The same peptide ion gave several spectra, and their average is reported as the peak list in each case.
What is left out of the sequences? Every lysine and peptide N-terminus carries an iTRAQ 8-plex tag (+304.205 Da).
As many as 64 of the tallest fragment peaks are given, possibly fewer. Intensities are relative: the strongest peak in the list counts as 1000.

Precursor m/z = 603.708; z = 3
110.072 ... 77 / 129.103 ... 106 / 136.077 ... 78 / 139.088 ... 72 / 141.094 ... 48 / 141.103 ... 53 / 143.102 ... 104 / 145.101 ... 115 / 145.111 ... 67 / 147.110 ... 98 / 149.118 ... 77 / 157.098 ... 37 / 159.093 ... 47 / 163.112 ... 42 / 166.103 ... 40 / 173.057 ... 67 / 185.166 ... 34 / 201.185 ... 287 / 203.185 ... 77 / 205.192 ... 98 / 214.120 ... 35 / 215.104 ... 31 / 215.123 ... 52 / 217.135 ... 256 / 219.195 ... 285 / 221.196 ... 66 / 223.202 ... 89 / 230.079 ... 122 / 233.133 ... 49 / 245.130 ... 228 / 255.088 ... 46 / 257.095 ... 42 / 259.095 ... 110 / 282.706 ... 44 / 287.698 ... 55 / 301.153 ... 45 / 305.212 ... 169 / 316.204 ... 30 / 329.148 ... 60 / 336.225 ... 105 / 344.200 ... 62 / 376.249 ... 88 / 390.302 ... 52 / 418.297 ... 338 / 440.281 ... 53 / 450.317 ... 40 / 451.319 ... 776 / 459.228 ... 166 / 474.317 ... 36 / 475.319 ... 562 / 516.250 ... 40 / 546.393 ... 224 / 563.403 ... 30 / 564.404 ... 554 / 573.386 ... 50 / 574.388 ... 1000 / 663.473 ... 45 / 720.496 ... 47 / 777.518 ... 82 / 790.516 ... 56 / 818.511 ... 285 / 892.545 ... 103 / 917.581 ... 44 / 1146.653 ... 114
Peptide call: IGVPFVDGGVIK
Match probability: 0.99
Mods: only the fixed ones
Calculated mass: 1808.1021 Da
Protein: Large ribosomal subunit protein bL21 (rplU, P0AG48)
Explained peaks: 451.319 y_1, 564.404 y_2, 282.706 y_2 2+, 663.473 y_3, 720.496 y_4, 777.518 y_5, 892.545 y_6, 418.297 b_1, 475.319 b_2, 574.388 b_3, 818.511 b_5, 917.581 b_6, 1146.653 b_9, 390.302 a_1, 546.393 a_3, 790.516 a_5, 129.103 int. GV-CO, 157.098 int. GV, 173.057 int. DG, 214.120 int. GGV, 215.104 int. VD, 217.135 int. PF-CO, 230.079 int. DGG, 245.130 int. PF, 329.148 int. VDGG, 344.200 int. VPF, 459.228 int. PFVD, 516.250 int. PFVDG, 305.212 cleaved tag

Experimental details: This one is from Escherichia coli. Note that fragmentation was by HCD.